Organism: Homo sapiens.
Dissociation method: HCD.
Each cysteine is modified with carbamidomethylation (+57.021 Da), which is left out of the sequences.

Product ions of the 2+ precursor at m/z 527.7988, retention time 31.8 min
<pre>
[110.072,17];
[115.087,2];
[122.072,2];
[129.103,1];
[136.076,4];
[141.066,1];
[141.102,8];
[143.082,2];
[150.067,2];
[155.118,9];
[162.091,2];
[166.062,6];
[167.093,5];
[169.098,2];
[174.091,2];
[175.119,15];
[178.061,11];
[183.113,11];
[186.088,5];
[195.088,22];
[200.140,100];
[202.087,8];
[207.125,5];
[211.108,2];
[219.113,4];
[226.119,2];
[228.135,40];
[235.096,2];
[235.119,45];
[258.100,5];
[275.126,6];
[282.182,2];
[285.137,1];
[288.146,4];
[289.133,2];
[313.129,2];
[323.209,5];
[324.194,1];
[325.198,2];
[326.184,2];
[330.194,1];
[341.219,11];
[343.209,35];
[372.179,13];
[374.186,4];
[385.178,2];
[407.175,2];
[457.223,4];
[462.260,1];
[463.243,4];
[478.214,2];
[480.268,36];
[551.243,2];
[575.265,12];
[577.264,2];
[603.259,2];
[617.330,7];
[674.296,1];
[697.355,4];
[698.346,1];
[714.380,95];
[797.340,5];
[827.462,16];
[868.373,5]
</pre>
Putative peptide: NILPHHPAR
Estimated confidence: secure
Formula: C47H75N17O11; Precursor mass error: -0.1 ppm; Explained intensity: 74%; Bonds covered: 6 of 8; Organism: Homo sapiens; Measured neutral mass: 1053.583 Da; Order taken from the database: N1-I2, P7-A8
Fragment assignments:
* 175.119 = y1
* 343.209 = y3
* 480.268 = y4
* 617.330 = y5
* 714.380 = y6
* 827.462 = y7
* 228.135 = b2
* 341.219 = b3
* 325.198 = y3-H2O
* 326.184 = y3-NH3
* 463.243 = y4-NH3
* 697.355 = y6-NH3
* 462.260 = y8-NH3++
* 211.108 = b2-NH3
* 323.209 = b3-H2O
* 324.194 = b3-NH3
* 200.140 = a2
* 141.102 = int. PA-CO
* 169.098 = int. PA
* 207.125 = int. PH-CO
* 235.119 = int. PH
* 275.126 = int. HH
* 372.179 = int. PHH
* 110.072 = Imm-H